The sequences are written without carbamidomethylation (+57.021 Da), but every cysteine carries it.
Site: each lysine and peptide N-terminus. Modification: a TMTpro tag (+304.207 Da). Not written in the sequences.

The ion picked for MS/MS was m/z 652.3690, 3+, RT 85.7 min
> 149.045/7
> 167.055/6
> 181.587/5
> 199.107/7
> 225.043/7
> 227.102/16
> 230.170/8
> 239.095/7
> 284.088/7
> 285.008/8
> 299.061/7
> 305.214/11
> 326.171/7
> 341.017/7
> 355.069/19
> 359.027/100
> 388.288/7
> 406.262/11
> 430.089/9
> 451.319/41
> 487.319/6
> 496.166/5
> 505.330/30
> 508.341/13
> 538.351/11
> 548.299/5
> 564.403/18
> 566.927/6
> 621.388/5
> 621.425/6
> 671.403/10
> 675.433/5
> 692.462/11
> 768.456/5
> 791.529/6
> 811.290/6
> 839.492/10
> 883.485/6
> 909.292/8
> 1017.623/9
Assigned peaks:
  305.214 tag ion
  451.319 y1
  508.341 y2
  548.299 b2
  621.425 y3
Assignment: QDLSETDQLLGK
P(correct): 0.90
Modifications: only the fixed ones
Mass error: -0.8 ppm
Matched intensity: 16%
Bonds covered: 4 of 11
From protein: [F-actin]-monooxygenase MICAL1 (Mical1, Q8VDP3)
Position in protein: 311-322
Species: Mus musculus
Order not fixed by the main ion series: Q1-D2, L3-L9

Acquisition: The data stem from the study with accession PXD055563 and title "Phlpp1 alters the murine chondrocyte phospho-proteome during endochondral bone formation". The sample was obtained from Mus musculus. Sample conditions: material: chondrocytes; extract: phosphopeptide enriched (Fe-NTA); fraction: 10. The proteins were cleaved with trypsin. Data were collected on Orbitrap Fusion Lumos.